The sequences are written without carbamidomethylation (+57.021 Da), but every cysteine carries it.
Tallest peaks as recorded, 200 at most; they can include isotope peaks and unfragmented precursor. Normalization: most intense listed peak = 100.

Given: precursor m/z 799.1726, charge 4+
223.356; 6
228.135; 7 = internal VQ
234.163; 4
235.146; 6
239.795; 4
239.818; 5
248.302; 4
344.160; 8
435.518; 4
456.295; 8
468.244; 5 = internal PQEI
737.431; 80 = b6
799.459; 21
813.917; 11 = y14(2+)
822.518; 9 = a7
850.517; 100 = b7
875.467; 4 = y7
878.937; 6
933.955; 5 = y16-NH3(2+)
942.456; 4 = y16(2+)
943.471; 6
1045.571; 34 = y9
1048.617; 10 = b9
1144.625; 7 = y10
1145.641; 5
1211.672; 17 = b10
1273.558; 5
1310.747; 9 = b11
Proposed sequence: ILRPQEIPTYVQEGFYDVGITGRDWIK [90%]
Modifications: none; Chemical formula: C148H225N37O42; Precursor error: +0.2 ppm; Backbone bonds with an ion: 9 of 26; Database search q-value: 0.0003; Source protein: ATP phosphoribosyltransferase (hisG, A0A060HMB2); Taxon: Nitrososphaera viennensis; Residues whose order the peaks leave open: I1-E6, P8-T9, Q12-E13, G14-D17, G19-I20, T21-K27

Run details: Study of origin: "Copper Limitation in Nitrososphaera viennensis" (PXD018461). The sample material stems from Nitrososphaera viennensis EN76. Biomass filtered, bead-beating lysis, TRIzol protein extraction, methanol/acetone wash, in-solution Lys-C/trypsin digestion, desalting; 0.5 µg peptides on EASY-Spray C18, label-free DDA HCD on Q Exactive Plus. Experimental condition: strain: EN76; material: cells; treatment: copper limitation (TETA chelator); time: 13 days; extract: TRIzol protein extract. The protein sample was treated with trypsin for digestion. For these measurements the instrument was Q Exactive Plus. These are deconvoluted peaks, so an ion of higher charge, the precursor included, can appear at its 1+ m/z.